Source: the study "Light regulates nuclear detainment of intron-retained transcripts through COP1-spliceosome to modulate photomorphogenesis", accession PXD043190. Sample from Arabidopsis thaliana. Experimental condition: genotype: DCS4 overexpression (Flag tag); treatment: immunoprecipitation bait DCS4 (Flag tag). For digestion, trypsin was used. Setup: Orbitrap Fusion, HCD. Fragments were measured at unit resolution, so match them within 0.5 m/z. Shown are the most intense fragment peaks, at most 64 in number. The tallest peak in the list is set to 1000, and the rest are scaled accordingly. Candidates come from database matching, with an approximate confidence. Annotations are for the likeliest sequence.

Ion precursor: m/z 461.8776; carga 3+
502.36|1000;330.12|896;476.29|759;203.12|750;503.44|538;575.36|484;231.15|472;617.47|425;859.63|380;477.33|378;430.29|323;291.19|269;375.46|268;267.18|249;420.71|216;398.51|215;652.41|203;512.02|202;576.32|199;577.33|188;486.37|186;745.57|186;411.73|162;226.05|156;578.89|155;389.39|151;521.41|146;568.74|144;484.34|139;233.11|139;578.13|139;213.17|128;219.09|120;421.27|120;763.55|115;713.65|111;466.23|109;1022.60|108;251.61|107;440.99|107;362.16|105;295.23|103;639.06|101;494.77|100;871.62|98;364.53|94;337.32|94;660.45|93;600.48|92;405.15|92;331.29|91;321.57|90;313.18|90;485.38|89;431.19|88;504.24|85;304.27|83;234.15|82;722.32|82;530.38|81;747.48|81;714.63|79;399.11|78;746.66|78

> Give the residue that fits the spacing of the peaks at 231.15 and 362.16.
Gap: 131.01 | Match: methionine (M) | Residue mass: 131.04

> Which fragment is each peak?
291.19 is y3, 405.15 is y4, 502.36 is y5, 617.47 is y6, 745.57 is y7, 859.63 is y8, 430.29 is y8++, 1022.60 is y9, 512.02 is y9++, 231.15 is b2, 362.16 is b3, 484.34 is y5-H2O, 213.17 is b2-H2O, 375.46 is b6-H2O++, 203.12 is a2, 746.66 is y7 iso1

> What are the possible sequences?
  TEMYNKDPNGSK: 99%

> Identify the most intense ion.
m/z 502.36 is labelled y5, which refers to the last 5 residues (PNGSK), charge 1+.